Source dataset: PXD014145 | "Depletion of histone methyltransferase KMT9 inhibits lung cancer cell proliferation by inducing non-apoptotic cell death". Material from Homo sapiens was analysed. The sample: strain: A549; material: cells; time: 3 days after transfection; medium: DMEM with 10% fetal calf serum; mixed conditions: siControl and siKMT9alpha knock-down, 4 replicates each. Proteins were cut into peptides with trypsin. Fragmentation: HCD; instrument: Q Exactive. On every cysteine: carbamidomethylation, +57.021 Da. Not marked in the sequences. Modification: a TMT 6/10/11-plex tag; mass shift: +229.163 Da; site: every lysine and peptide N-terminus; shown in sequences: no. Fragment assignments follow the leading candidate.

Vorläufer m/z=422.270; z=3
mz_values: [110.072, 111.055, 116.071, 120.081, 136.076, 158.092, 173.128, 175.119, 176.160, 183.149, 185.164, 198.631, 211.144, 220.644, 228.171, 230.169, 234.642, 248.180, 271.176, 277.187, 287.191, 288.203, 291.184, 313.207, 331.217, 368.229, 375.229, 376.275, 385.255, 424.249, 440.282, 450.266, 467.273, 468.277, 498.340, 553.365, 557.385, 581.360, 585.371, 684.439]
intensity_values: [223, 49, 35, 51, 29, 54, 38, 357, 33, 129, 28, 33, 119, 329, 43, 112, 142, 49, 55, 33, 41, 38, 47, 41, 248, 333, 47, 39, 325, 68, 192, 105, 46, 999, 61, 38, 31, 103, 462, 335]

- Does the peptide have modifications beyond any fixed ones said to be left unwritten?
  No, none to report.

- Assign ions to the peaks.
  {"y1": 175.119, "y2": 288.203, "y3": 385.255, "y4": 498.340, "y5": 585.371, "y6": 684.439, "b1": 331.217, "b2": 468.277, "b2^2": 234.642, "b3": 581.360, "b3^2": 291.184, "y1-17": 158.092, "y2-17": 271.176, "y3-17": 368.229, "b2-18": 450.266, "b5-18^2": 375.229, "a2": 440.282, "a3": 553.365, "internal IP-28": 183.149, "internal IP": 211.144, "imm H": 110.072, "cleaved tag": 230.169}

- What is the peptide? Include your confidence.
  THIVSIPLR
How sure: firm

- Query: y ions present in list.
  y1, y2, y3, y4, y5 and y6.

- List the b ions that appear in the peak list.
  b1, b2 and b3.

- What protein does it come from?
  Actin filament-associated protein 1 (AFAP1, Q8N556), residues 385 to 393.

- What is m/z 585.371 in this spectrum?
  m/z 585.371 = y5; the last 5 residues (SIPLR), charge 1+.